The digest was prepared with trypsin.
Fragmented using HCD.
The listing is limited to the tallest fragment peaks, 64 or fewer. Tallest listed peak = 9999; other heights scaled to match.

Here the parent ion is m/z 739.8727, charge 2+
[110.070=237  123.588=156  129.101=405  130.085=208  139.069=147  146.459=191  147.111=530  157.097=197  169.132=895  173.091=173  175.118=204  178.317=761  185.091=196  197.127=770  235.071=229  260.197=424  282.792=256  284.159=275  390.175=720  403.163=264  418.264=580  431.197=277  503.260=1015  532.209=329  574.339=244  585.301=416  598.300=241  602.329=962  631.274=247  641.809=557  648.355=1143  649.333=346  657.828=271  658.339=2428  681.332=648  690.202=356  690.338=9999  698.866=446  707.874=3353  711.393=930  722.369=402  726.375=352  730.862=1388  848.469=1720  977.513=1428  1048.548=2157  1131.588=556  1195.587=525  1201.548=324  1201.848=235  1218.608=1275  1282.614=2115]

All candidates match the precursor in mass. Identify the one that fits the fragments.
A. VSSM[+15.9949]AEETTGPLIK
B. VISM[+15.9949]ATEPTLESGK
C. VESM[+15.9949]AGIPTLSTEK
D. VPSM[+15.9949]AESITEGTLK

Best fit: D

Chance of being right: 0.99
Assignments: y1 147.111; y2 260.197; y4 418.264; y6 648.355; y8 848.469; y9 977.513; y10 1048.548; y11 1195.587; y11(2+) 598.300; y12 1282.614; y12(2+) 641.809; y13(2+) 690.338; b2 197.127; b3 284.159; b4 431.197; b6 631.274; y1-18 129.101; y1-17 130.085; y11-64 1131.588; y13-64(2+) 658.339; y13-18(2+) 681.332; b12-18 1201.548; a2 169.132; parent-64(2+) 707.874; parent-18(2+) 730.862; int PS-28 157.097; int PS 185.091; int PSM[+15.9949]A 403.163; int PSM[+15.9949]AE 532.209